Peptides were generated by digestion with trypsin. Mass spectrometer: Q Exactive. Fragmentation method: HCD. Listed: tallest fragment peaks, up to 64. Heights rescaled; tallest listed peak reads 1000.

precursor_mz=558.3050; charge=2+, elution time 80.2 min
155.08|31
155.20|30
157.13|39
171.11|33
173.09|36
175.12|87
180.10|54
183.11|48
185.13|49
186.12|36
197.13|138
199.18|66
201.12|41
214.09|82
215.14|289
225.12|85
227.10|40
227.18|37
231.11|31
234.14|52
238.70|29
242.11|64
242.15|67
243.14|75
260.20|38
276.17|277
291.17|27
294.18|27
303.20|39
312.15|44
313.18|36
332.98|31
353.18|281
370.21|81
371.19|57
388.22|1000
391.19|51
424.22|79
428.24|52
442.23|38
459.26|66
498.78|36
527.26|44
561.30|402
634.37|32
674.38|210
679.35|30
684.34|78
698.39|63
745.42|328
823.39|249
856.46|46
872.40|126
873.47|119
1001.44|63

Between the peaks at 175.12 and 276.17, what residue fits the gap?
The residue matching the gap of 101.05 is threonine (T), residue mass 101.05.

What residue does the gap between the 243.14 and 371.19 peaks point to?
A residue mass of 128.06, that of glutamine (Q), matches the observed gap of 128.05.

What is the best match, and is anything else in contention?
#1 ELQALGIDTR (99%)

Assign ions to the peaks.
ion	m/z
y5	561.30
y7	745.42
a2	215.14
b3-18	353.18
y2	276.17
y6	674.38
y1	175.12
b2-18	225.12
internal QALG	370.21
b4-18	424.22
b2	243.14
internal LQ	242.15
b3	371.19
y8-18^2+	428.24
y3	391.19
internal AL	185.13
y8-17	856.46
internal AL-28	157.13
b4	442.23
internal LQA	313.18
internal LG	171.11

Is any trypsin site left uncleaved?
Zero.

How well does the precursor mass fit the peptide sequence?
The theoretical value, m/z 558.3064, yields a relative error of -2.5 ppm.

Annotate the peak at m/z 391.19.
m/z 391.19: y3, the last 3 residues (DTR), charge 1+.

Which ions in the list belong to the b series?
b2, b3 and b4.